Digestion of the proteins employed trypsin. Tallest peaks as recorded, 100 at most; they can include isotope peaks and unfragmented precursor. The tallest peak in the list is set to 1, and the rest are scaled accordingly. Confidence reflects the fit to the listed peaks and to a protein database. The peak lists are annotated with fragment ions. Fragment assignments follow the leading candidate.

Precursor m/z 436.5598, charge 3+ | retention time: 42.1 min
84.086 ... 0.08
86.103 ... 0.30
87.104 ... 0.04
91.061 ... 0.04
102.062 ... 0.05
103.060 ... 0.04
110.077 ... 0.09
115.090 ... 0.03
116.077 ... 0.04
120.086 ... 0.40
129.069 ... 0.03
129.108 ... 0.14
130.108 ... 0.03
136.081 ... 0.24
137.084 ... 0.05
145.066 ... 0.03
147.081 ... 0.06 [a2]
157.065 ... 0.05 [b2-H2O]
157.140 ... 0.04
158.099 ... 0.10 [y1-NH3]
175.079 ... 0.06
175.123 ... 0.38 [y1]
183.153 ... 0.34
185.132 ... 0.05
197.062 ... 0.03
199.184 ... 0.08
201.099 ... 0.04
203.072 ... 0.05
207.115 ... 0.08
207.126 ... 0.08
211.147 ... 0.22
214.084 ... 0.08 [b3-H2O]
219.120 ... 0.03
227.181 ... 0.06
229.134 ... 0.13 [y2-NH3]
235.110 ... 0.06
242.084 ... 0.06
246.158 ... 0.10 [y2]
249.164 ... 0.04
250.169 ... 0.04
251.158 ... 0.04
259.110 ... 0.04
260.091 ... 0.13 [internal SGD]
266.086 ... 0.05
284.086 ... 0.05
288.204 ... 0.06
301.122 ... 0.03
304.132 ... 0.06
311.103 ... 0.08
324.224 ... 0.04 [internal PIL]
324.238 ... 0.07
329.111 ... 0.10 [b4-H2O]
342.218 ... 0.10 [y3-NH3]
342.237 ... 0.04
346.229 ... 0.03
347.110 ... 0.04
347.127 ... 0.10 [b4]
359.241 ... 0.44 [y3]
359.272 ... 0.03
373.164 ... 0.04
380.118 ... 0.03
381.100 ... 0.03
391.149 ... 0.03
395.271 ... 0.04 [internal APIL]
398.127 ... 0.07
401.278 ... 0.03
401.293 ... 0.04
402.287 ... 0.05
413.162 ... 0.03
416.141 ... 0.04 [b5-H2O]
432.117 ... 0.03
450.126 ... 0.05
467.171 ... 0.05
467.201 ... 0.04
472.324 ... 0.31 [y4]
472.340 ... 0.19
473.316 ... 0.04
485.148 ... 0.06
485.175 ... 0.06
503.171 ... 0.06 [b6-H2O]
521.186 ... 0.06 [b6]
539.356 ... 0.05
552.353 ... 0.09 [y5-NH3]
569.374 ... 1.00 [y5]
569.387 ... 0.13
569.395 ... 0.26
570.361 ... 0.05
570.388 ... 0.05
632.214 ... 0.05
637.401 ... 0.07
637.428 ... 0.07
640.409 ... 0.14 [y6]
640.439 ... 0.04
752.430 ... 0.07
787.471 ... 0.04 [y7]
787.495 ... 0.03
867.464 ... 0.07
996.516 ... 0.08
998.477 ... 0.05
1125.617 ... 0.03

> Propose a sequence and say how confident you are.
SSGDSSFAPILAR (0.99)